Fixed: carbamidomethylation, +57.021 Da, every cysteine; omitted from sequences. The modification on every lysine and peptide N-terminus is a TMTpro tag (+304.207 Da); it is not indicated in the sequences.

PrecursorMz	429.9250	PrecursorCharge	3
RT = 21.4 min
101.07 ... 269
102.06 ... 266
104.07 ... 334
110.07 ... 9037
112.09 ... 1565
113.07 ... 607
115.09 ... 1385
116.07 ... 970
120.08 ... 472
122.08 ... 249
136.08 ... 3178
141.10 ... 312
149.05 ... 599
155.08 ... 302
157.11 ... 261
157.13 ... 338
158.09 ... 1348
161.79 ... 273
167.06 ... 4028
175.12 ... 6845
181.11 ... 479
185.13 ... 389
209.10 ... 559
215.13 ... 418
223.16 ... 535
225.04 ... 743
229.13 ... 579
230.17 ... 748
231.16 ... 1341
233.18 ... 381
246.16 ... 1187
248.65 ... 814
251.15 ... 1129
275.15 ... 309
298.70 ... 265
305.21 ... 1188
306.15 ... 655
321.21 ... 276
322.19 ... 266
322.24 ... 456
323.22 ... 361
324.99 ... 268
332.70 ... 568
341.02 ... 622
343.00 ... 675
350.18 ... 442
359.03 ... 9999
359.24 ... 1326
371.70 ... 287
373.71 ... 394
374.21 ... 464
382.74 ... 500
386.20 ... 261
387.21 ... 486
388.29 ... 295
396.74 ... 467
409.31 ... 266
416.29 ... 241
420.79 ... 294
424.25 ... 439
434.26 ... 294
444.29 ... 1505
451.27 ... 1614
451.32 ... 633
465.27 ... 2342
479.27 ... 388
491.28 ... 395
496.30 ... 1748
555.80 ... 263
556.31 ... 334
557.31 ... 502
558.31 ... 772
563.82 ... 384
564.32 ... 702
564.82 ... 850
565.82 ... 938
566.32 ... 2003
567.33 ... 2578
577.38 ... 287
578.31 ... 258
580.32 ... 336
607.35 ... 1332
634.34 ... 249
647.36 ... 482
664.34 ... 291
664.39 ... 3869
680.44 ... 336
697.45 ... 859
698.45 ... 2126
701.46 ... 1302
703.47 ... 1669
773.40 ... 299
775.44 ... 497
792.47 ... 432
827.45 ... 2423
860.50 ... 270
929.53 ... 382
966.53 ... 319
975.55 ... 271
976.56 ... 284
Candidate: RYPAHLAR, 99%
Chemical formula: C52[13C]7H95N17[15N]2O13; Calculated mass: 1286.7532 Da; Error: -0.0 ppm; Matched intensity: 48%; Cleavages seen: 6 of 7; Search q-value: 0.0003; Protein match: dCTP pyrophosphatase 1 (DCTPP1, Q9H773); Protein positions: 128-135; Taxon: Homo sapiens; Stretches of unproven order: P3-A4
Assigned peaks: 175.12 -> y1 | 246.16 -> y2 | 359.24 -> y3 | 496.30 -> y4 | 248.65 -> y4++ | 664.39 -> y6 | 332.70 -> y6++ | 827.45 -> y7 | 231.16 -> b1++ | 792.47 -> b4 | 396.74 -> b4++ | 929.53 -> b5 | 465.27 -> b5++ | 157.11 -> y1-H2O | 158.09 -> y1-NH3 | 229.13 -> y2-NH3 | 479.27 -> y4-NH3 | 647.36 -> y6-NH3 | 607.35 -> b2-NH3 | 775.44 -> b4-NH3 | 424.25 -> prec-NH3+++ | 157.13 -> int LA-CO | 181.11 -> int AH-CO | 185.13 -> int LA | 209.10 -> int AH | 223.16 -> int HL-CO | 251.15 -> int HL | 306.15 -> int PAH | 322.19 -> int AHL | 110.07 -> Imm-H | 112.09 -> Imm-R-NH3 | 136.08 -> Imm-Y | 305.21 -> intact tag

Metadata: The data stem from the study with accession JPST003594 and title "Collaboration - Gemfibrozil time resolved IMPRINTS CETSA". The biological source of the sample is Homo sapiens. Conditions of this sample: strain: PC3; fraction: 18. Proteins were digested with trypsin. Setup: Q Exactive, HCD.